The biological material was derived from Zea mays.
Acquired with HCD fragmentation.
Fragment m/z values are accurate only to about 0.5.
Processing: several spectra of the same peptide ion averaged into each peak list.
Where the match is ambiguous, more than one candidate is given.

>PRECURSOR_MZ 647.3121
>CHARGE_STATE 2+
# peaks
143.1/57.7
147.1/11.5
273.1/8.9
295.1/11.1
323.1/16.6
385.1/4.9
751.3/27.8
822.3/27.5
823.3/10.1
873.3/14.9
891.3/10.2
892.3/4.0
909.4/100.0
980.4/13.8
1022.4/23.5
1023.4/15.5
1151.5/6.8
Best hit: AAEISAESETSAK - 99%
PTMs: none | Intensity explained: 81% | Backbone bonds with an ion: 6 of 12 | Residues the ladder does not order: E7-A12
Marked peaks:
ion	m/z
b2	143.1
y1	147.1
b4	385.1
y7	751.3
y8	822.3
y8 13C	823.3
y9-H2O	891.3
y9	909.4
y10	1022.4
y10 13C	1023.4
y11	1151.5